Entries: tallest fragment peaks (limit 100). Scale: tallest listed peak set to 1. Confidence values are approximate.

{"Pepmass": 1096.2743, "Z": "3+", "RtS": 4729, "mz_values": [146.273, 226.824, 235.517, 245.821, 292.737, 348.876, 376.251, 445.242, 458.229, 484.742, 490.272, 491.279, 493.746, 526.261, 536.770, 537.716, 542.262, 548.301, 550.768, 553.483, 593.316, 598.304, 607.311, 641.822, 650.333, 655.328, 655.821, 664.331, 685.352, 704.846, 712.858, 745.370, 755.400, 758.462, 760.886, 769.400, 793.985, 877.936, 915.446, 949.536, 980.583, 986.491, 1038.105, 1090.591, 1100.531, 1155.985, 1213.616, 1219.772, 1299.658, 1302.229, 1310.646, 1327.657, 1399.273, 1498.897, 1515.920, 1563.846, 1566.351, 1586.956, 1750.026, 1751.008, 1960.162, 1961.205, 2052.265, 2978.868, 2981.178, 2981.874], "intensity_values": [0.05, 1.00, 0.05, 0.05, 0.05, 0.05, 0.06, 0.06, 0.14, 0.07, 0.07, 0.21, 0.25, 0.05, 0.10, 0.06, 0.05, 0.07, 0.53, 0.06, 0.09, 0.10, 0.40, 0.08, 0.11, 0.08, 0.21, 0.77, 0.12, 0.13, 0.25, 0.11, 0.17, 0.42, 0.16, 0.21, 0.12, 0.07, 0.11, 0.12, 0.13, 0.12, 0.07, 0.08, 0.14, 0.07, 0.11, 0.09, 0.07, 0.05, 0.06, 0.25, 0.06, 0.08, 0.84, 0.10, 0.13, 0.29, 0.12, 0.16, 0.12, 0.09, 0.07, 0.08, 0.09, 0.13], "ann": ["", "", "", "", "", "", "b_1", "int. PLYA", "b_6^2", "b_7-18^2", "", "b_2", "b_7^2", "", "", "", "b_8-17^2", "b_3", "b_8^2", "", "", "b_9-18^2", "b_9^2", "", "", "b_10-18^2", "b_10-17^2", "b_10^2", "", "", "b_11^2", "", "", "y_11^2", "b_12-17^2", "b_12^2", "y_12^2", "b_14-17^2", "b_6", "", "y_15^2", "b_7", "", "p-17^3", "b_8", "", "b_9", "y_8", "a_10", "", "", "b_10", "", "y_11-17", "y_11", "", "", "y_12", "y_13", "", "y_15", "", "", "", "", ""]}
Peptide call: (tmtpro)-ADGHTEANLNPLYAPQAGELLSLK(tmtpro)R 0.99
Mods: a TMTpro tag on the N-terminus and a TMTpro tag on K24 | Mass error: +1.3 ppm | Matched intensity: 65% | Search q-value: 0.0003 | Protein match: oxoglutarate dehydrogenase (succinyl-transferring) (sucA, Q6MJP2) | Protein positions: 65-89 | Organism: Bdellovibrio bacteriovorus | Measured neutral mass: 3285.801 Da

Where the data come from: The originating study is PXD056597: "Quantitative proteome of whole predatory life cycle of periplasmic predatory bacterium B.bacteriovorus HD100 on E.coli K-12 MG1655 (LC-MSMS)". Material from Bdellovibrio bacteriovorus HD100 was analysed. Sample conditions: strain: HD100 and K-12 MG1655; material: cell pellet; genotype: wild type; medium: Ca/HEPES buffer. Protein digestion was performed with trypsin. The spectra were recorded on Orbitrap Fusion Lumos.